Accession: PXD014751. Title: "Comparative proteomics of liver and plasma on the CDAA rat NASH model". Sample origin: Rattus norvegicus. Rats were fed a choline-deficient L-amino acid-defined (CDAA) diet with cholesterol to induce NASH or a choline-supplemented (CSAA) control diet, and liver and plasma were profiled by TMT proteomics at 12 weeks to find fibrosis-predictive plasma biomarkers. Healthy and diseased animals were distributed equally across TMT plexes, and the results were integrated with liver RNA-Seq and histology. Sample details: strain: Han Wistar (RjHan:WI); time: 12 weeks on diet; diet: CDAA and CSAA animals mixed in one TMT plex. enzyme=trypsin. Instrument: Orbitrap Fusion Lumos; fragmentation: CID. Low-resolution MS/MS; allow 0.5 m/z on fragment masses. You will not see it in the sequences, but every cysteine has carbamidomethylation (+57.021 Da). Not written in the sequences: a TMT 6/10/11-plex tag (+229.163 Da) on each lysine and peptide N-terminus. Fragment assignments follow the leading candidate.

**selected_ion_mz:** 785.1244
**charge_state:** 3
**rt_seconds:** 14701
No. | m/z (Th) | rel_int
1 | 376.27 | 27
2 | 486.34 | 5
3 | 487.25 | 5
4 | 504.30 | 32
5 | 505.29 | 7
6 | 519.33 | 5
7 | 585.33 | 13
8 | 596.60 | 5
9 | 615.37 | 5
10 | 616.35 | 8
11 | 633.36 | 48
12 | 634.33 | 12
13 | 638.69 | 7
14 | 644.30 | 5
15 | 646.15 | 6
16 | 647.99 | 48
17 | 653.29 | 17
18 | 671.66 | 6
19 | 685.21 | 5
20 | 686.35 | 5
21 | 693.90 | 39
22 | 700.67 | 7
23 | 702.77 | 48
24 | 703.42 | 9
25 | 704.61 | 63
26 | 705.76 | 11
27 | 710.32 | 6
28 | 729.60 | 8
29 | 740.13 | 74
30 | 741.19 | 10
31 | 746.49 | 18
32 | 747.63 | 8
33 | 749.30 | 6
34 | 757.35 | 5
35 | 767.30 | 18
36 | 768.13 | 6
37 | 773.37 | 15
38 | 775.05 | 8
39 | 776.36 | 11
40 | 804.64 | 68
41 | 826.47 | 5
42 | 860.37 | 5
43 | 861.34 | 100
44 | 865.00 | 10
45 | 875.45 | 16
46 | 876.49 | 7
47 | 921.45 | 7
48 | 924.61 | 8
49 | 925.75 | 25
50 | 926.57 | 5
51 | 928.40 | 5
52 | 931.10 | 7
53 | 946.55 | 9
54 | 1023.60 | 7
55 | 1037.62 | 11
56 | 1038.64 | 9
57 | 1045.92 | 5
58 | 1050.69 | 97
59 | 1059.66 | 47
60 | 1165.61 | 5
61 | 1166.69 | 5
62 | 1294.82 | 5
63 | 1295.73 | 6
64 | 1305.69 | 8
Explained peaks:
y1	376.27
y2-H2O	486.34
y2	504.30
y2 13C	505.29
b3	585.33
y3-H2O	615.37
y3-NH3	616.35
y3	633.36
y3 13C	634.33
b9 2+	647.99
b10 2+	704.61
b11 2+	740.13
y4	746.49
y4 13C	747.63
b12 2+	804.64
b13 2+	861.34
y5	875.45
y5 13C	876.49
b6	924.61
b14 2+	925.75
y6	946.55
b7	1037.62
b7 13C	1038.64
y7	1059.66
b8	1165.61
b9	1294.82
Interpretation: LLEPELLQEIAEIEQK, 0.99
Modified residues: only the fixed ones
Intensity explained: 61%
Bond coverage: 11 of 15
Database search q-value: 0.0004
Protein: E3 ubiquitin-protein ligase (Dtx3l, D3Z8X6)
Position in protein: 448-463
Species: Rattus norvegicus
Precursor neutral mass: 2352.351 Da